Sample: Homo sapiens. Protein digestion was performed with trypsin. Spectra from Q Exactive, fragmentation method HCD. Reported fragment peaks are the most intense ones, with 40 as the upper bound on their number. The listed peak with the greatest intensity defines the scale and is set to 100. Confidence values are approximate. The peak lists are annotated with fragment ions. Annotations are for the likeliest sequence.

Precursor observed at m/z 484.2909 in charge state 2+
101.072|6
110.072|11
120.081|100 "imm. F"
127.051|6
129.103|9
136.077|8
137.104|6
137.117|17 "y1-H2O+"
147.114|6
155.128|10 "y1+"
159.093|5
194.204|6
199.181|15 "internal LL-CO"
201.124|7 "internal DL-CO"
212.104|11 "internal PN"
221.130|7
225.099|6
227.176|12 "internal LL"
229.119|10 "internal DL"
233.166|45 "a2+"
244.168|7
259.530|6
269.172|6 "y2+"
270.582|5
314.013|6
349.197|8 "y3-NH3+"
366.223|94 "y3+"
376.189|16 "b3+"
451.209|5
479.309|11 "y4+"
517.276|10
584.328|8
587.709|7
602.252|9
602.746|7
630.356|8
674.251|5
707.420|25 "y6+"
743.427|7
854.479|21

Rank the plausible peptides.
#1 IFDLLPNK[Label:13C(6)15N(2)] [very high, 99%]

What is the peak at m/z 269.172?
The ion y2+ accounts for m/z 269.172: the last 2 residues (NK), charge 1+.

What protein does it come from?
Focadhesin (FOCAD, Q5VW36), residues 1537 to 1544.